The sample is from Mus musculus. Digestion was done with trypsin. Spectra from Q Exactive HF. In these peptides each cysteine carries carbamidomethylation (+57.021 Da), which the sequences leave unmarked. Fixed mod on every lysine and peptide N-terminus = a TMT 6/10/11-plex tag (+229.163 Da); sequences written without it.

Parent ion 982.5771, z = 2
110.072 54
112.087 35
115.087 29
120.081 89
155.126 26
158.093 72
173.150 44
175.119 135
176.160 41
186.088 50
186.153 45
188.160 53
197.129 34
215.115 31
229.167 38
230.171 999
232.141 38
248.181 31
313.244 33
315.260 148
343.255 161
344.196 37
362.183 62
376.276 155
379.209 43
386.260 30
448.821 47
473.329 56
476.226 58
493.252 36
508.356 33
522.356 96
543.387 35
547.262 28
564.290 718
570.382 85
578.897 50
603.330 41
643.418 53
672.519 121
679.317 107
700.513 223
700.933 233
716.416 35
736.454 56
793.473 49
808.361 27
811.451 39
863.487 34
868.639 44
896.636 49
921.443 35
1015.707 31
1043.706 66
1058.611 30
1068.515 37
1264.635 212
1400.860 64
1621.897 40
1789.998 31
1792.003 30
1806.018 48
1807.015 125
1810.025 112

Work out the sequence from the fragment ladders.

The precursor at m/z 982.5771 with charge 2+ has a neutral mass of 1963.140 Da.

Starting from water plus a proton (19.018), the y series reads from the C-terminus:
y1 175.119: +156.101 = R
y2 232.141: +57.022 = G
y3 379.209: +147.068 = F
y4 493.252: +114.043 = N
y5 564.290: +71.038 = A
y6 679.317: +115.027 = D
y7 808.361: +129.044 = E
y8 921.443: +113.082 = L/I
y9 1068.515: +147.072 = F
y11 1264.635: +196.120 = perhaps P + V (order unknown)
y12 1621.897: +357.262 = K(+229.16)
Step from the final y ion to the whole peptide (MH+): 342.25 = L/I with the terminal +229.16

From the N-terminus, the b series, with one proton (1.007) as its origin:
b1 343.255: +342.248 = L/I with the terminal +229.16
b2 700.513: +357.258 = K(+229.16)
b4 896.636: +196.123 = perhaps P + V (order unknown)
b5 1043.706: +147.070 = F
b? 1400.860: +357.154 = a gap, left open

So far the sequence reads LK(196.123 Da)FLEDANFGR, with masses in place of the unread parts. L is written for L/I.

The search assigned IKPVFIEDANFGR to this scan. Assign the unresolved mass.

196.123 = PV (calculated 196.121)
The peptide's calculated mass is 1963.130 Da.

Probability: 99%
Fragment assignments:
175.12  y1
232.14  y2
379.21  y3
493.25  y4
564.29  y5
679.32  y6
808.36  y7
921.44  y8
1068.52  y9
1264.64  y11
1621.90  y12
811.45  y12(2+)
343.26  b1
700.51  b2
896.64  b4
1043.71  b5
578.90  b6(2+)
643.42  b7(2+)
1400.86  b8
700.93  b8(2+)
736.45  b9(2+)
793.47  b10(2+)
158.09  y1-17
215.12  y2-17
362.18  y3-17
476.23  y4-17
547.26  y5-17
570.38  b6-17(2+)
315.26  a1
672.52  a2
868.64  a4
1015.71  a5
186.09  int. AN
197.13  int. PV
344.20  int. PVF
112.09  Imm-R-17
120.08  Imm-F
230.17  whole tag